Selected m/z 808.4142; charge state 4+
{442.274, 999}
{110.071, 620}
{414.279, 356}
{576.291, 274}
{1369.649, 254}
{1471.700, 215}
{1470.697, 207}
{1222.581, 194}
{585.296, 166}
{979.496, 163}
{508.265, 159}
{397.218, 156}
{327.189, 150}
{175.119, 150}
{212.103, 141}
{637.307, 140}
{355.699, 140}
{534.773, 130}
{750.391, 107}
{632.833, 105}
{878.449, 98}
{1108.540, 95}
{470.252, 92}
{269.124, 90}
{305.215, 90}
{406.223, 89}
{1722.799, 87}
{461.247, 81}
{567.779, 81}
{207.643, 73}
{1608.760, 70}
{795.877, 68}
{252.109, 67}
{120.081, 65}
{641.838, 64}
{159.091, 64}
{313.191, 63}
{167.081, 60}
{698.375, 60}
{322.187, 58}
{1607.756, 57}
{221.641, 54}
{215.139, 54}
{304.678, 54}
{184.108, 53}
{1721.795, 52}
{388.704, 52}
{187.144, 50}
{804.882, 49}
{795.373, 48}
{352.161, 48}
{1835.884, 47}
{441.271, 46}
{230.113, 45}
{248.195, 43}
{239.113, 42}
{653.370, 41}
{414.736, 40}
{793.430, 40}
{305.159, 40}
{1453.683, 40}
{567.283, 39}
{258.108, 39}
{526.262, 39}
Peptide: [TMTpro]-HPNGTQETILLNHTFNETQIEWFR isolated at M+1 [0.85]
Molecular formula: C139[13C]7H218N38[15N]2O43
Calculated mass: 3228.6277 Da
Bond coverage: 22 of 23
Source protein: Aconitate hydratase, mitochondrial (ACO2, Q99798)
Protein positions: 744-767
Residues whose order the peaks leave open: P2-N3
What each peak is:
{442.274, 999} = b1
{110.071, 620} = H immonium
{414.279, 356} = a1
{576.291, 274} = b8-H2O^2
{1369.649, 254} = y10
{1471.700, 215} = y11 isotope
{1470.697, 207} = y11
{1222.581, 194} = y9
{585.296, 166} = b8^2
{979.496, 163} = y7
{508.265, 159} = y3
{397.218, 156} = b5-H2O^2
{327.189, 150} = b3^2
{175.119, 150} = y1
{212.103, 141} = PN internal
{637.307, 140} = y4
{355.699, 140} = b4^2
{534.773, 130} = b7^2
{750.391, 107} = y5
{632.833, 105} = b9-H2O^2
{878.449, 98} = y6
{1108.540, 95} = y8
{470.252, 92} = b6^2
{269.124, 90} = PNG internal
{305.215, 90} = whole tag
{406.223, 89} = b5^2
{1722.799, 87} = y13 isotope
{461.247, 81} = b6-H2O^2
{567.779, 81} = unassigned
{207.643, 73} = unassigned
{1608.760, 70} = y12 isotope
{795.877, 68} = y12-NH3^2
{252.109, 67} = NH internal
{120.081, 65} = F immonium
{641.838, 64} = b9^2
{159.091, 64} = W immonium
{313.191, 63} = unassigned
{167.081, 60} = unassigned
{698.375, 60} = b10^2
{322.187, 58} = y2
{1607.756, 57} = y12
{221.641, 54} = b1^2
{215.139, 54} = TI internal
{304.678, 54} = unassigned
{184.108, 53} = PN-CO internal
{1721.795, 52} = y13
{388.704, 52} = unassigned
{187.144, 50} = TI-CO internal
{804.882, 49} = unassigned
{795.373, 48} = y12-H2O^2
{352.161, 48} = unassigned
{1835.884, 47} = unassigned
{441.271, 46} = unassigned
{230.113, 45} = TQ internal
{248.195, 43} = unassigned
{239.113, 42} = HT internal
{653.370, 41} = b3
{414.736, 40} = unassigned
{793.430, 40} = b5-H2O
{305.159, 40} = y2-NH3
{1453.683, 40} = y11-NH3
{567.283, 39} = unassigned
{258.108, 39} = QE internal
{526.262, 39} = b7-NH3^2

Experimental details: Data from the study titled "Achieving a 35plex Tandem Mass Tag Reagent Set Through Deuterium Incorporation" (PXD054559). The sample was prepared from Homo sapiens. Conditions of this sample: material: cells. The digesting enzyme was trypsin. MS2 fragmentation method: HCD.